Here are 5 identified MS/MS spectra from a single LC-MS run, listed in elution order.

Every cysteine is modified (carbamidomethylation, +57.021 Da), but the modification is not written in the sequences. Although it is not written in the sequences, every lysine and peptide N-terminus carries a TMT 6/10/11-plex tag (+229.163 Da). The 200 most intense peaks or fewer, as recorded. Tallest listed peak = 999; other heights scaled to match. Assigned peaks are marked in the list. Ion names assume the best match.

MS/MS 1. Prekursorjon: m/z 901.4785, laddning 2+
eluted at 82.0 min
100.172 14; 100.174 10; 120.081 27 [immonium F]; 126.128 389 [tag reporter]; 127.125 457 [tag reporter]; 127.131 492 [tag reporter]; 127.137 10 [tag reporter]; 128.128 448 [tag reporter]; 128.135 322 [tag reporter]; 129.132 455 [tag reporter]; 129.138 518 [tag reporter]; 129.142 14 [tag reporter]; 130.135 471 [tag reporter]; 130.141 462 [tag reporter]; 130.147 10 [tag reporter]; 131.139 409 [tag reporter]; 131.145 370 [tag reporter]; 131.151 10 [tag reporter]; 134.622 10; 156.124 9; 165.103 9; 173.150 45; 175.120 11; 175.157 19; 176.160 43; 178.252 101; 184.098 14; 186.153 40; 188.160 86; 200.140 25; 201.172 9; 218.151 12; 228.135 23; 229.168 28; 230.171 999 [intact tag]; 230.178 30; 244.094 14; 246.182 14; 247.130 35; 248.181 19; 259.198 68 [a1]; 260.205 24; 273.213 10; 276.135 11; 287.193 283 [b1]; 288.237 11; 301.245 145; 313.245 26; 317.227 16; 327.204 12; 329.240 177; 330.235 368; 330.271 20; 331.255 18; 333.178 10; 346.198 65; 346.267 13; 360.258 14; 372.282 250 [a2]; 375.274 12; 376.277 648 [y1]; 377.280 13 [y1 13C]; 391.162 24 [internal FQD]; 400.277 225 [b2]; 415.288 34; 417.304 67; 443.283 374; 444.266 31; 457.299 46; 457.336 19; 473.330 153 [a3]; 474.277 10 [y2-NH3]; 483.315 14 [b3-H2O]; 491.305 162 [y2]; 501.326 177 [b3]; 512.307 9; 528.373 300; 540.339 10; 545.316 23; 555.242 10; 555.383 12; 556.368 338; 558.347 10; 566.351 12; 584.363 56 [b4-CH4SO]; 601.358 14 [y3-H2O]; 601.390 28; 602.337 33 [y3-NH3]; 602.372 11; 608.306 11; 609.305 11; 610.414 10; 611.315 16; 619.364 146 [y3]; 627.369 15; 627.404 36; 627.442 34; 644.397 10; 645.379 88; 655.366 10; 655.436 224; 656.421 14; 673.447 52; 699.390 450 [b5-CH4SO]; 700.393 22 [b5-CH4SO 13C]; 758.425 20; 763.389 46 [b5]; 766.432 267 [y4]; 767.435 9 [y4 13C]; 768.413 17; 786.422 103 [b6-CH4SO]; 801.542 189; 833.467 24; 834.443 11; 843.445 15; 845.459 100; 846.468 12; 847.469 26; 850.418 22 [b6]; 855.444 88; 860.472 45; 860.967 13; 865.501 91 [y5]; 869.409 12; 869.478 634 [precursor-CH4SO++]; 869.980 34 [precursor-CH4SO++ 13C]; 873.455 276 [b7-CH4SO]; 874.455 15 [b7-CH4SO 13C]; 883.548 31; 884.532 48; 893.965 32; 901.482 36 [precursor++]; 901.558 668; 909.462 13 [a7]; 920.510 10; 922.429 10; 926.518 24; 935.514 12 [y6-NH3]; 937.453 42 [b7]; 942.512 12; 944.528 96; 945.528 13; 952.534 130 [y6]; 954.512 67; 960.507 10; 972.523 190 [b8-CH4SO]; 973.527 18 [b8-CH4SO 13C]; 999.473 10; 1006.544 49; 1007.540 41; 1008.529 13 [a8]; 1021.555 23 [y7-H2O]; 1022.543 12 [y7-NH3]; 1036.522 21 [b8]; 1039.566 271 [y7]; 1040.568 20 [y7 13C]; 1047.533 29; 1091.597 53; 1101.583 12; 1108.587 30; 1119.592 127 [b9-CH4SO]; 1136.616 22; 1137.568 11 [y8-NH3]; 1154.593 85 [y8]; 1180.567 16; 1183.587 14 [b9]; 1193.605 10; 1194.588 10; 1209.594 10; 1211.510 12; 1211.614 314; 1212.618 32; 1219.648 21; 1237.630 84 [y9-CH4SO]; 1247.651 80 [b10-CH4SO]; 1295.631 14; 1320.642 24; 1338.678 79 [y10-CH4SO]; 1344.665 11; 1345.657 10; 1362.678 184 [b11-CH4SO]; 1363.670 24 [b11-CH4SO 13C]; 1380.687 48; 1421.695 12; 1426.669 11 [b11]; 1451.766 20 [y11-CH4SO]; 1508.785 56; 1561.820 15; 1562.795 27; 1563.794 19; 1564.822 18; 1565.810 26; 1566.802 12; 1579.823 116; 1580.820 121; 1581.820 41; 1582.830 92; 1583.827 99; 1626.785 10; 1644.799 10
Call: GLTM[Oxidation]DSSVFQDK
Match confidence: near certain
Modifications: oxidation on M4
Elemental formula: C72[13C]8H130N16[15N]2O26S
Protein: 2-succinyl-5-enolpyruvyl-6-hydroxy-3-cyclohexene-1-carboxylate synthase (menD, B8FTY8)
Residues the ladder does not order: none

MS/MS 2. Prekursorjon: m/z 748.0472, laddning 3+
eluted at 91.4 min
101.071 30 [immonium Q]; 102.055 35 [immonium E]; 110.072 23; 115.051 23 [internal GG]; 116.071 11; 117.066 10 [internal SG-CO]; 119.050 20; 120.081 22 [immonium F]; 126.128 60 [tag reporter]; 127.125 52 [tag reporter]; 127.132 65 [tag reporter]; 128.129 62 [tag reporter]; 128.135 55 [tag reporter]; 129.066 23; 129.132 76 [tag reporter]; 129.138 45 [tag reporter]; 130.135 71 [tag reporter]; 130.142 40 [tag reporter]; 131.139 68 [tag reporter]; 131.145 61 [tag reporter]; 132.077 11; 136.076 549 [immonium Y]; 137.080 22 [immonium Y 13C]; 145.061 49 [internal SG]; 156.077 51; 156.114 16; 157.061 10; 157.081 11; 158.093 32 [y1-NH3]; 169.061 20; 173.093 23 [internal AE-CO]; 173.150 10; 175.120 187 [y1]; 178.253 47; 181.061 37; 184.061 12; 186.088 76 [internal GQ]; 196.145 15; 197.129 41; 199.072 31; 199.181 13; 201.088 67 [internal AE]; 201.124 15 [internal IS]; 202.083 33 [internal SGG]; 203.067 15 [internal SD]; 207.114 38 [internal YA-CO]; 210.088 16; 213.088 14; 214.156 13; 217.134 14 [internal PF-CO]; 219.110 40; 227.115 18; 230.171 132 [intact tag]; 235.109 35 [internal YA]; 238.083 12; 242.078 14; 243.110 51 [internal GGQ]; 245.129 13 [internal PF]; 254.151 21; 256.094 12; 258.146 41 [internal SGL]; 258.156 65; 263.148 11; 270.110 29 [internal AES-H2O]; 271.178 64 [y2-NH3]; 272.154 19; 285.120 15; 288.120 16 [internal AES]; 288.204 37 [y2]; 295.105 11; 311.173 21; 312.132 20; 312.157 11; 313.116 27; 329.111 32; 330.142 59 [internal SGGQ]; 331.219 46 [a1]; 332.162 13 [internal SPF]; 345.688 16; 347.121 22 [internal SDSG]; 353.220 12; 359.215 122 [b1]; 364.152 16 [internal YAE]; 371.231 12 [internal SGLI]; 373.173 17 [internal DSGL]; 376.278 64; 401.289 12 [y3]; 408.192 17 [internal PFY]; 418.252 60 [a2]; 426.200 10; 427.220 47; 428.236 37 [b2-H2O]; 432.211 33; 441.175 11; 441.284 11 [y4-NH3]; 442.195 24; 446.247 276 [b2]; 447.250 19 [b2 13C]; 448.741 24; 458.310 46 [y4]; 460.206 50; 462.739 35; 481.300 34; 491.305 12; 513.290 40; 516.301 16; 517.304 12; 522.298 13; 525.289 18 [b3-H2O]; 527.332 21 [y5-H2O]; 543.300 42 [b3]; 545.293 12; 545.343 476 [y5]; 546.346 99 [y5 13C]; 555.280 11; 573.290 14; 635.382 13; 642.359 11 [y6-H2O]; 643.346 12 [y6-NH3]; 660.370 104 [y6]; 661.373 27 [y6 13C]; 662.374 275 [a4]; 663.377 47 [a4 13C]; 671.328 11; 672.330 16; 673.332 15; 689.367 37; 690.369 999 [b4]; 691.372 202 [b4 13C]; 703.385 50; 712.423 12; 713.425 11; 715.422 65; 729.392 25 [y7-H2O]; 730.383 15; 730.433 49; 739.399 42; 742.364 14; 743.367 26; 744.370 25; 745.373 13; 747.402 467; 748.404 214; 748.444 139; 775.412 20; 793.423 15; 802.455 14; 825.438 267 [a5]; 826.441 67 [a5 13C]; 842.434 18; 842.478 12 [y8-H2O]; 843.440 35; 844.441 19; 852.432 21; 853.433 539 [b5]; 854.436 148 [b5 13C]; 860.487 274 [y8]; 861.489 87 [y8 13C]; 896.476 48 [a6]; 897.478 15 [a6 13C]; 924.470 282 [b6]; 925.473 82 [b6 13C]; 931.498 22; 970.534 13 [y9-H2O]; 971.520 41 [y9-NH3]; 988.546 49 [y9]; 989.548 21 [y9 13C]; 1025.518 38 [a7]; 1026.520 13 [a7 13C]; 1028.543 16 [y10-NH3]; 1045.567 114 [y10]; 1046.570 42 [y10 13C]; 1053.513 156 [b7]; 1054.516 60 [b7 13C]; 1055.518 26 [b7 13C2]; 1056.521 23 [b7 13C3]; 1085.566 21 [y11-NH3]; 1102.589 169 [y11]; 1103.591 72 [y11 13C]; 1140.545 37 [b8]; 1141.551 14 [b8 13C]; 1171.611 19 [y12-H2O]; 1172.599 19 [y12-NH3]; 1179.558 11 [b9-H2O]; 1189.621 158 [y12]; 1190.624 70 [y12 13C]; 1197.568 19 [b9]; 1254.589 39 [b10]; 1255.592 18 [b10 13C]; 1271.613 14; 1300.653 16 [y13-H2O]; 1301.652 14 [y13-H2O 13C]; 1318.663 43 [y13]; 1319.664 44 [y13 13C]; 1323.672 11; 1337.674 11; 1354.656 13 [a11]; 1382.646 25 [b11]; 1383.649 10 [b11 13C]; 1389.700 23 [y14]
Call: ESPFYAESGGQISDSGLIR
Match confidence: near certain
Modifications: only the fixed ones
Elemental formula: C95[13C]4H153N24[15N]O34
Protein: Alanine--tRNA ligase (alaS, B8FQC2)
Residues the ladder does not order: I12-S13

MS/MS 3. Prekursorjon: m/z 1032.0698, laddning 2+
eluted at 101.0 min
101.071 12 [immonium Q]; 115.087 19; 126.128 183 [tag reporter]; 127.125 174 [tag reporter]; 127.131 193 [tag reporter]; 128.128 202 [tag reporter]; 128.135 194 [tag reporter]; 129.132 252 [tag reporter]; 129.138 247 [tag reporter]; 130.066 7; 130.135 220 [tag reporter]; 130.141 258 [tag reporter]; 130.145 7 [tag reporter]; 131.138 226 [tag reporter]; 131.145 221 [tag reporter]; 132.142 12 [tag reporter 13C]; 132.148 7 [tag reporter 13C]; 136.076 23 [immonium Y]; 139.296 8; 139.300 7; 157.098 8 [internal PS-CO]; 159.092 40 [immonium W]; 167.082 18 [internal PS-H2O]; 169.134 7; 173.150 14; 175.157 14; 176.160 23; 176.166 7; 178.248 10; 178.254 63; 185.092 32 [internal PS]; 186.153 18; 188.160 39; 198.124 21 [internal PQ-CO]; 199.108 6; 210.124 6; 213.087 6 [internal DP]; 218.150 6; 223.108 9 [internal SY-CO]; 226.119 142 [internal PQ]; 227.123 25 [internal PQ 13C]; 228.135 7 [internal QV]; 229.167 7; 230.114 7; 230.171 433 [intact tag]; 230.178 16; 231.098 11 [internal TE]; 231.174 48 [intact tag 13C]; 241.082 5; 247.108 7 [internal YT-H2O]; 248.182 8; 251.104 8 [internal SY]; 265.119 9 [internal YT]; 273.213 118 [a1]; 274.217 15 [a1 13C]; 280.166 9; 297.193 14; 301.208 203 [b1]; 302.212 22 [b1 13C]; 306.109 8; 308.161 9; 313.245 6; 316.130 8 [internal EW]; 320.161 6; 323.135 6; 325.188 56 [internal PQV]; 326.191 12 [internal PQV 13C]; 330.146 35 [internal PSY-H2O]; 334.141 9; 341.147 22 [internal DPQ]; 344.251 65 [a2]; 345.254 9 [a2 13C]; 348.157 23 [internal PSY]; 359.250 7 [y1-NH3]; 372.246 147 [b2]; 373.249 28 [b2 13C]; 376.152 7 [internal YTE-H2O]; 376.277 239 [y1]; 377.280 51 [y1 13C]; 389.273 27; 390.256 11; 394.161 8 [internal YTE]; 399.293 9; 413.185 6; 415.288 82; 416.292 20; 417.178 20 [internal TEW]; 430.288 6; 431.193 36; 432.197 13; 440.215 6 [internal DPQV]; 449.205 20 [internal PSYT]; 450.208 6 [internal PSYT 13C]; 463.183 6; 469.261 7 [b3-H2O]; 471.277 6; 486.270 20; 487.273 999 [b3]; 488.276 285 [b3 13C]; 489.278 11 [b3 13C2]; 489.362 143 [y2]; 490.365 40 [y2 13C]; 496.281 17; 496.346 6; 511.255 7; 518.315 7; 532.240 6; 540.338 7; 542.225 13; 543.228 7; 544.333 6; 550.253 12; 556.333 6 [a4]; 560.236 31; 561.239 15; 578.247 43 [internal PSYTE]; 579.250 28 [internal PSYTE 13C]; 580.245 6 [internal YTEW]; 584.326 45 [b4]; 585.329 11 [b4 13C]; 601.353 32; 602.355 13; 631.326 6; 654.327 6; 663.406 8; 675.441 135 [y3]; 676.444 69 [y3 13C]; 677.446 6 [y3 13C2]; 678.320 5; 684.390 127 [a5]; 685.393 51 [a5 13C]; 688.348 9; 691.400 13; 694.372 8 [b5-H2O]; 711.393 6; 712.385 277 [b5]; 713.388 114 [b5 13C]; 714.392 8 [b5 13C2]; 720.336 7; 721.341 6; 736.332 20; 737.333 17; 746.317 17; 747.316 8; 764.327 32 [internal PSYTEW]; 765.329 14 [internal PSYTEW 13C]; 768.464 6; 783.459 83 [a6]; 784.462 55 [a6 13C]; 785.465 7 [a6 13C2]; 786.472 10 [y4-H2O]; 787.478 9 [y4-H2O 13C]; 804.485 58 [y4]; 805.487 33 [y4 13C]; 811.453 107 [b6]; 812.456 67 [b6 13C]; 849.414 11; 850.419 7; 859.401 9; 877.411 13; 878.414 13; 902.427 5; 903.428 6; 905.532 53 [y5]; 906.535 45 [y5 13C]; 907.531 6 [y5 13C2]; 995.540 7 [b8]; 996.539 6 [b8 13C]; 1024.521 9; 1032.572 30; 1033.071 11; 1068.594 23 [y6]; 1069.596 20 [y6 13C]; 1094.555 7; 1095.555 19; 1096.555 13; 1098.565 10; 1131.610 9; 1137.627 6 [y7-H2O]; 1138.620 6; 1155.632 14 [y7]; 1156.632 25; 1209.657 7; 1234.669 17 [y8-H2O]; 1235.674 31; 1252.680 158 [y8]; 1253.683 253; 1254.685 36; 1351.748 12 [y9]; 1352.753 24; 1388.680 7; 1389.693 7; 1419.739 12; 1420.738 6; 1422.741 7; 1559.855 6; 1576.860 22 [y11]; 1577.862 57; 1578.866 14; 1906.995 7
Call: AADPQVPSYTEWLK
Match confidence: near certain
Modifications: only the fixed ones
Elemental formula: C90[13C]8H149N19[15N]2O27
Protein: Peptidase M24 (Dhaf_4587, B8FWU0)
Residues the ladder does not order: none

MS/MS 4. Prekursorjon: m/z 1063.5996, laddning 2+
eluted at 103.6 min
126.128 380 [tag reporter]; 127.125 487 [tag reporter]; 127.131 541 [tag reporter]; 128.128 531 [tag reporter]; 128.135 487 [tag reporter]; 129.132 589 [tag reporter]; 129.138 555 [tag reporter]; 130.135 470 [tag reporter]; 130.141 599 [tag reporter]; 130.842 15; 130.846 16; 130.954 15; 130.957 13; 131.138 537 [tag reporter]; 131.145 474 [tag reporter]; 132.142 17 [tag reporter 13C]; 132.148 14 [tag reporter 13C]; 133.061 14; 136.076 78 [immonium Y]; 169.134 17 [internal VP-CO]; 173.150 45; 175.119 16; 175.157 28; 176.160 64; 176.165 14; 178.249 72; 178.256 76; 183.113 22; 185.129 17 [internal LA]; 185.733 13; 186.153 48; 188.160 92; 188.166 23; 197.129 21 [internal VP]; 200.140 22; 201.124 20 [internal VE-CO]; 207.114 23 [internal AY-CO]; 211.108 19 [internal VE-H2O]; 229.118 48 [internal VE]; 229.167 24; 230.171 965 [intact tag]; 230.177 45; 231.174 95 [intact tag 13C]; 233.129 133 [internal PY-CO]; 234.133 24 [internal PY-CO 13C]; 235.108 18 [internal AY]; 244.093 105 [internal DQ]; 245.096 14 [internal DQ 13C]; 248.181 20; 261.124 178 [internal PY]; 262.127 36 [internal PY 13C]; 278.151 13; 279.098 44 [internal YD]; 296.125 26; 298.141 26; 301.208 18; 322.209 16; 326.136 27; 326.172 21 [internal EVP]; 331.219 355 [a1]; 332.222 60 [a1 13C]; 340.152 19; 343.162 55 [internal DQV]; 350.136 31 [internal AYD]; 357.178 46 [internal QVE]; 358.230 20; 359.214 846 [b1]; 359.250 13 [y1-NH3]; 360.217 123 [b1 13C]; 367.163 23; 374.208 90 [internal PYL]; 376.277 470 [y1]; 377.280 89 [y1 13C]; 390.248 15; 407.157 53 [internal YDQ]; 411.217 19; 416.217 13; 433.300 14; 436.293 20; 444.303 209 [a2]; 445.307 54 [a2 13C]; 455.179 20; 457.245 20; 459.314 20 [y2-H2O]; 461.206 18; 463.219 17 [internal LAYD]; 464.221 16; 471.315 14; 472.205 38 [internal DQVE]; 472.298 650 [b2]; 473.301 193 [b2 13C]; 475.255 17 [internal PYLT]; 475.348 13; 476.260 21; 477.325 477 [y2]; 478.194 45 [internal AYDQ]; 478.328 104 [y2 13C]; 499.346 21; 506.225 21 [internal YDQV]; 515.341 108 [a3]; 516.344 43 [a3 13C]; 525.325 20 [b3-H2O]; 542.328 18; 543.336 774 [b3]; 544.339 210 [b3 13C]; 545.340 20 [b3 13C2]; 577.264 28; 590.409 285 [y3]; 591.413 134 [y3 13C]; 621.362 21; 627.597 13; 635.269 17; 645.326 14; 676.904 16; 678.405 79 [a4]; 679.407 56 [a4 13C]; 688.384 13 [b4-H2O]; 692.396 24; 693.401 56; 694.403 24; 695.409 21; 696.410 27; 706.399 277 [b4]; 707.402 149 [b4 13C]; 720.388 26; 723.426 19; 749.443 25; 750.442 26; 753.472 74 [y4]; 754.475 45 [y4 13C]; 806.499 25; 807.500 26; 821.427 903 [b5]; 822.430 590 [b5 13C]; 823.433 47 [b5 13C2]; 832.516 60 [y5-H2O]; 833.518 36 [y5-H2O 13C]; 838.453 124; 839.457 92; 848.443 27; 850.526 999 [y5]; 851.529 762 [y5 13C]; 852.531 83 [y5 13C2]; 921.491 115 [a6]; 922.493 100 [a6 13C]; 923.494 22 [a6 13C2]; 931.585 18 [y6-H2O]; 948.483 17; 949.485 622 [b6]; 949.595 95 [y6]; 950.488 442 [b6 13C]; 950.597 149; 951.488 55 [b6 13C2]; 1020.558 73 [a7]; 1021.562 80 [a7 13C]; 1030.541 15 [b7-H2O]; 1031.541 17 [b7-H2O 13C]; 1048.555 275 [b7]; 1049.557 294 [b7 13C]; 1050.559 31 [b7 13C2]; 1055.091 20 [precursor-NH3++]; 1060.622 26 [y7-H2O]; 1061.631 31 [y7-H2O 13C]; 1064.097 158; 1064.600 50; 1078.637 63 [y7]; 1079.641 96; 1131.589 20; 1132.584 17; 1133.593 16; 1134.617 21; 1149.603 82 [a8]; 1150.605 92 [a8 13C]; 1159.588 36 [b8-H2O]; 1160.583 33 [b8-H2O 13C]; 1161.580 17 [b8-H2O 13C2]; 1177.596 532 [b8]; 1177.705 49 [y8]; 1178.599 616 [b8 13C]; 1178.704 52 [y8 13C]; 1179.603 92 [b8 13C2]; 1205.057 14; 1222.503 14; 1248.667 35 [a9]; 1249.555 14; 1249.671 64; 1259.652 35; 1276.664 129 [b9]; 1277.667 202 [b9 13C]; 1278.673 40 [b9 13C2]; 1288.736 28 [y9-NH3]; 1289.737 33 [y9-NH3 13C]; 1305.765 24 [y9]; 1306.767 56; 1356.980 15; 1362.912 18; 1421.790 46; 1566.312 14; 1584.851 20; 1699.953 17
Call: ELAYDQVEVPYLTK
Match confidence: near certain
Modifications: only the fixed ones
Elemental formula: C93[13C]8H158N18[15N]2O29
Protein: Aminotransferase (Dhaf_2311, B8FTA8)
Residues the ladder does not order: none

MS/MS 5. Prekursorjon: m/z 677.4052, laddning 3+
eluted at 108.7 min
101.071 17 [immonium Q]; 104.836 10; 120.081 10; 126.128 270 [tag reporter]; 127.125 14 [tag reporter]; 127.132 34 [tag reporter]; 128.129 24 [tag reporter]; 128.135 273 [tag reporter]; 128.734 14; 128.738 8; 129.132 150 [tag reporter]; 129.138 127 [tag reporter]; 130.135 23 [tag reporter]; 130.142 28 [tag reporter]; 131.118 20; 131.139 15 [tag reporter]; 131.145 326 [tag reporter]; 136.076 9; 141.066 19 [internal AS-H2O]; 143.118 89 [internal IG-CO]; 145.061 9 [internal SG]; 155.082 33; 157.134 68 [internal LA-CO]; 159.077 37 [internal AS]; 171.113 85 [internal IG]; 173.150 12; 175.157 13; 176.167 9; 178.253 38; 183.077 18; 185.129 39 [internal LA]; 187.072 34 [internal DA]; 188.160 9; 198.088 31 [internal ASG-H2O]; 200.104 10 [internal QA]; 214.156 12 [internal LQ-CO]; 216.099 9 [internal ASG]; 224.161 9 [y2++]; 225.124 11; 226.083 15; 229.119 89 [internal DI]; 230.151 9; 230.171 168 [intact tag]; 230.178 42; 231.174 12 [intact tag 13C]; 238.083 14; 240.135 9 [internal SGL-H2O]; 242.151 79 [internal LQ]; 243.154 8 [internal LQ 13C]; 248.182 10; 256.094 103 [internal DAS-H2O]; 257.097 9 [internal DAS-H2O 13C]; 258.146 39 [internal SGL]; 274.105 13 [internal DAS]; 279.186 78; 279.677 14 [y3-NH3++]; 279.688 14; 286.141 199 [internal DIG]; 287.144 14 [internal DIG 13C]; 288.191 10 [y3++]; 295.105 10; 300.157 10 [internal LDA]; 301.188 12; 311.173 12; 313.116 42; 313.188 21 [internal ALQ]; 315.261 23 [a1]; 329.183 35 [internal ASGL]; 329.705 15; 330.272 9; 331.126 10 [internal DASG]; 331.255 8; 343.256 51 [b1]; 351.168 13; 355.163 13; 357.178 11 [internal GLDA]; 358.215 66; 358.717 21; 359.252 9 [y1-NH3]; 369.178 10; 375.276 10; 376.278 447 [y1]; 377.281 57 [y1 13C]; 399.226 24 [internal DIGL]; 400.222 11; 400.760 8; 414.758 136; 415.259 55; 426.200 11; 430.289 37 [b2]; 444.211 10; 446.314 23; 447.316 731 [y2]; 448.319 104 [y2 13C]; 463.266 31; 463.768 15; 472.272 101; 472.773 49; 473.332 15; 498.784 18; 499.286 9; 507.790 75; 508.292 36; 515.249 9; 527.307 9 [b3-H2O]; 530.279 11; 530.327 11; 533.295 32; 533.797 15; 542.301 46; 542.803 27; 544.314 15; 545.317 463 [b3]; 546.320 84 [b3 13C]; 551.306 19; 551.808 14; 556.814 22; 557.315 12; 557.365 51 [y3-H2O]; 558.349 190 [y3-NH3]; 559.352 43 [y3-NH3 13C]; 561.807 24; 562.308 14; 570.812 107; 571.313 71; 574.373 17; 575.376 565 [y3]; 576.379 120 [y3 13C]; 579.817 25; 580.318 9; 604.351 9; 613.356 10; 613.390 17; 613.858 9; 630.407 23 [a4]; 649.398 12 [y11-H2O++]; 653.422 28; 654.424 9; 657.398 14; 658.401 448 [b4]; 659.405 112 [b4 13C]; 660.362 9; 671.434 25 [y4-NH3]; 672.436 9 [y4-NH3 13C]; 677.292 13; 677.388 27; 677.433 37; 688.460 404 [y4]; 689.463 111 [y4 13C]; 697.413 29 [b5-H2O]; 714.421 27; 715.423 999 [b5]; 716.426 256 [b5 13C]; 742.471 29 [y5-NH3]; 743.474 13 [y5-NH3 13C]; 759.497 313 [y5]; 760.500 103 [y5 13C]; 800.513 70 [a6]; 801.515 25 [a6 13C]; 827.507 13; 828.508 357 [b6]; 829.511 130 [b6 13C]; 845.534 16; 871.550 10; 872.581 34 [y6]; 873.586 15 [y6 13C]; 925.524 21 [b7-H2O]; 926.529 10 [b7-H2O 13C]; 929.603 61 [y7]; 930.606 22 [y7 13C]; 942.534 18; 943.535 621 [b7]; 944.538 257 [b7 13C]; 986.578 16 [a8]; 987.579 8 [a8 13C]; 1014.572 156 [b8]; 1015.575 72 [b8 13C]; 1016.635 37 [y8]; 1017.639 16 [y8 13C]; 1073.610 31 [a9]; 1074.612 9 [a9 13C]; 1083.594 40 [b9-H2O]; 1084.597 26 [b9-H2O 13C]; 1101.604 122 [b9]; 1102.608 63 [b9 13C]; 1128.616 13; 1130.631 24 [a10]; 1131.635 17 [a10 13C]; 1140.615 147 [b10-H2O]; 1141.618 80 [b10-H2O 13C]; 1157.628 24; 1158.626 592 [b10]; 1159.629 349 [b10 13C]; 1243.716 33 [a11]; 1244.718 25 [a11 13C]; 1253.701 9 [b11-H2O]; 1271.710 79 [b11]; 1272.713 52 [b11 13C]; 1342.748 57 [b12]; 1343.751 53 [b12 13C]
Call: LSDIGLDASGLALQAK
Match confidence: near certain
Modifications: only the fixed ones
Elemental formula: C84[13C]8H158N20[15N]2O28
Protein: Electron transfer flavoprotein subunit beta (Dhaf_2862, B8FXG6)
Residues the ladder does not order: none

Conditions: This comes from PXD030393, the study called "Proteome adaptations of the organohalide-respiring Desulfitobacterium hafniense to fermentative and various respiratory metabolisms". Species: Desulfitobacterium hafniense DCB-2. Experimental condition: strain: DCB-2; material: cells; extract: OFF-Gel peptide fraction; fraction: 01. enzyme=trypsin. The spectra come from Orbitrap Fusion Lumos, and fragmentation was by HCD.